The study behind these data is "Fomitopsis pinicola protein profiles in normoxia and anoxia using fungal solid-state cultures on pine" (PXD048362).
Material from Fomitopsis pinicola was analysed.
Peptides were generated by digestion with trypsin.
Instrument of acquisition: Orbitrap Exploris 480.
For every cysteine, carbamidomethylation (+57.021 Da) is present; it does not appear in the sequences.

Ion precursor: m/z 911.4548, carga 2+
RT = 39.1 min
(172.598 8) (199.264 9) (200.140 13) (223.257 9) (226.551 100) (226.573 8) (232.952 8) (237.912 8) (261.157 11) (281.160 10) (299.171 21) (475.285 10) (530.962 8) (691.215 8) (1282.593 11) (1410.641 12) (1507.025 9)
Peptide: QVALGAGM[+15.9949]SSGSDAVTINK
Estimated probability: 0.90
Elemental formula: C74H128N22O29S
Precursor error: +0.7 ppm
Bonds covered: 5 of 18
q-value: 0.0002
Protein match: acetyl-CoA C-acetyltransferase (FOMPIDRAFT_1025840, S8DPX5)
Location: 96-114
Observed mass: 1820.895 Da
Stretches of unproven order: Q1-A3, G5-A6, G7-V15, T16-I17, N18-K19
Peak annotations: 299.171 b3; 200.140 a2; 1410.641 y15; 261.157 y2; 1282.593 y13; 475.285 y4; 281.160 b3-18